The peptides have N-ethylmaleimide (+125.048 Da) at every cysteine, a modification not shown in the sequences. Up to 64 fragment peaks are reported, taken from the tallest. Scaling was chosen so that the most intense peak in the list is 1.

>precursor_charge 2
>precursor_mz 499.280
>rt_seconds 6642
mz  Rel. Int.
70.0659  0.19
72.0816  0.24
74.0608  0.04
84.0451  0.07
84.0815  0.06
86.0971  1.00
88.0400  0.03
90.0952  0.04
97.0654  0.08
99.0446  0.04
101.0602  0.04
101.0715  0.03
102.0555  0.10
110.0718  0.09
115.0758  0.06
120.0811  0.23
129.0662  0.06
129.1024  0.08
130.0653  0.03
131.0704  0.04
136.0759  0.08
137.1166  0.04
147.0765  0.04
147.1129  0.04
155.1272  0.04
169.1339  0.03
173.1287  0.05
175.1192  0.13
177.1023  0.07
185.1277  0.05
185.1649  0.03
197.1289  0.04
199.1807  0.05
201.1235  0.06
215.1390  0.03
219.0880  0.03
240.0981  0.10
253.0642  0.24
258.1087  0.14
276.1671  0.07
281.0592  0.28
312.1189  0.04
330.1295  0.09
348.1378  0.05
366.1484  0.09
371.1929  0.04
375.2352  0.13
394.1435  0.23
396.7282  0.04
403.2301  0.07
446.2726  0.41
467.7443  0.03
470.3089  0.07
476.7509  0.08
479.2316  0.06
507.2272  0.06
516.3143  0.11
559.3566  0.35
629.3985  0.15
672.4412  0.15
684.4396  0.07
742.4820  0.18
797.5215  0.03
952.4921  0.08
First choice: CPIIAVTR [99%]
Elemental formula: C44H76N12O12S
Calculated mass: 996.5426 Da
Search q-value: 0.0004
Stretches of unproven order: C1-P2
Labelled peaks: 70.0659 [P immonium], 72.0816 [V immonium], 74.0608 [T immonium], 86.0971 [L/I immonium], 175.1192 [y1], 276.1671 [y2], 375.2352 [y3], 446.2726 [y4], 559.3566 [y5], 672.4412 [y6]

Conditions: The sample was sourced from Drosophila melanogaster. Experimental condition: strain: S2R+; material: cells; silac mix: Hakai knockdown (heavy) vs lacZ control knockdown (light), forward. Enzyme used for proteolysis: trypsin. The instrument in this experiment was Q Exactive Plus; ions were fragmented by HCD.